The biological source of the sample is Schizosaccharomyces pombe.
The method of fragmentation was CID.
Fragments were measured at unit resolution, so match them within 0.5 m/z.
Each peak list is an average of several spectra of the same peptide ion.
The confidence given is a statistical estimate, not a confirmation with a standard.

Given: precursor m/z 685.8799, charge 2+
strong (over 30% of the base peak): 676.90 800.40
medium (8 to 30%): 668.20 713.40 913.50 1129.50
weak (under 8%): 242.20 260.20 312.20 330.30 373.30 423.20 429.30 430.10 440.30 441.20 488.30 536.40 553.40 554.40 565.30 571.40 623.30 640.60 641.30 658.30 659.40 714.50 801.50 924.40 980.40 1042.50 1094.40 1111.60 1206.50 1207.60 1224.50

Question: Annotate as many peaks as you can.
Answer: 260.20 is y2 +LK, 488.30 is y4 +DI, 713.40 is y6 +PQ, 800.40 is y7 +S, 913.50 is y8 +L, 1042.50 is y9 +E, 1129.50 is y10 +S, 571.40 is b5, 658.30 is b6 +S, 441.20 is b4-NH3, 553.40 is b5-H2O, 554.40 is b5-NH3, 641.30 is b6-NH3, 980.40 is b9-H2O, 676.90 is parent-H2O++, 714.50 is y6 isotope, 801.50 is y7 isotope

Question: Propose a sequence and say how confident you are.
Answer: QLSELSPQDILK
Match probability: 0.99
Other possibilities: none

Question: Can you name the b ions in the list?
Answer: b5 and b6.

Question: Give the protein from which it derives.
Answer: Probable phosphoadenosine phosphosulfate reductase (met16, Q10270), residues 28 to 39.

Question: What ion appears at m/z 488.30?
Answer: m/z 488.30 is y4: the last 4 residues (DILK), charge 1+.